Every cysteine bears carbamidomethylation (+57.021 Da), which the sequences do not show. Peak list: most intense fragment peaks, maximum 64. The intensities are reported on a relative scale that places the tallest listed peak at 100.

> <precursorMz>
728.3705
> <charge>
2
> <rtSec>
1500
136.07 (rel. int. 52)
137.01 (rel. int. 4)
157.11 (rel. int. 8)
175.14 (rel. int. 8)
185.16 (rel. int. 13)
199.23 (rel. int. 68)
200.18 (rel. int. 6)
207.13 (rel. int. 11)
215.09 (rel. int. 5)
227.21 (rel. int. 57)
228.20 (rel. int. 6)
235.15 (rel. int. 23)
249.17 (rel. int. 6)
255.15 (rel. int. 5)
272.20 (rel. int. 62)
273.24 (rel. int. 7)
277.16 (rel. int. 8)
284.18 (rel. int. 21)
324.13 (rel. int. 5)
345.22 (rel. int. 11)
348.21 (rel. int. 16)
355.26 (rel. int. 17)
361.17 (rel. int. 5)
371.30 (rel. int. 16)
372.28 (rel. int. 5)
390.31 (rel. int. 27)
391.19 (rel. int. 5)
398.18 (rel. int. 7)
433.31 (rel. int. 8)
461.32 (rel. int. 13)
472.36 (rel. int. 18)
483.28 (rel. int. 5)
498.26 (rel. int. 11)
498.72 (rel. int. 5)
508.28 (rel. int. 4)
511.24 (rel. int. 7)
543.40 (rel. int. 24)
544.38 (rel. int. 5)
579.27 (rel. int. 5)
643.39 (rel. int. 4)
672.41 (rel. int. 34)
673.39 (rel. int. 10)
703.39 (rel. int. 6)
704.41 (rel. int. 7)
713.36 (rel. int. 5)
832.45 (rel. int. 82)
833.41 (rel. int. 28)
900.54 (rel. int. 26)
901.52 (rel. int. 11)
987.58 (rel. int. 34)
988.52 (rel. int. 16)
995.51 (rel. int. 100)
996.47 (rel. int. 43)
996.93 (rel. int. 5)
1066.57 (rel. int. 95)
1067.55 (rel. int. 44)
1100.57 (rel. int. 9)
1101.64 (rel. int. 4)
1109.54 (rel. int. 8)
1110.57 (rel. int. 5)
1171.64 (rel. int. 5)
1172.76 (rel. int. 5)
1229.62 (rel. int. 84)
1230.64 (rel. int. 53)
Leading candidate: LLYAYCEATVPR
Assignment confidence: 99%
Modified residues: only the fixed ones
Molecular formula: C66H102N16O19S
Precursor mass error: +2.5 ppm
Bond coverage: 10 of 11
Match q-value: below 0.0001
From protein: Carboxyl transferase (Nmar_0272, A9A340)
Location: 383-394
Taxon: Nitrosopumilus maritimus
Residues the ladder does not order: none
Peak identities: imm. Y (136.07) | y(1)-H2O (157.11) | y(1) (175.14) | a(2) (199.23) | b(2) (227.21) | y(2)-NH3 (255.15) | y(2) (272.20) | y(3) (371.30) | b(3) (390.31) | b(3) iso1 (391.19) | a(4) (433.31) | b(4) (461.32) | y(4) (472.36) | y(8)++ (498.26) | y(5) (543.40) | y(5) iso1 (544.38) | y(6) (672.41) | y(6) iso1 (673.39) | y(7) (832.45) | y(7) iso1 (833.41) | y(8) (995.51) | y(8) iso1 (996.47) | y(9) (1066.57) | y(9) iso1 (1067.55) | y(10) (1229.62) | y(10) iso1 (1230.64)

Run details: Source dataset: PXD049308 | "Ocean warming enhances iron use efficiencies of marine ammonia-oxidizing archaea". Species sampled: Nitrosopumilus maritimus SCM1. Conditions of this sample: strain: SCM1; material: whole cells; medium: trace metal clean medium with 1 mM ammonia. Proteolytic enzyme: trypsin. The measurements were made on Orbitrap Fusion. MS2 resolution: low (0.5 m/z tolerance).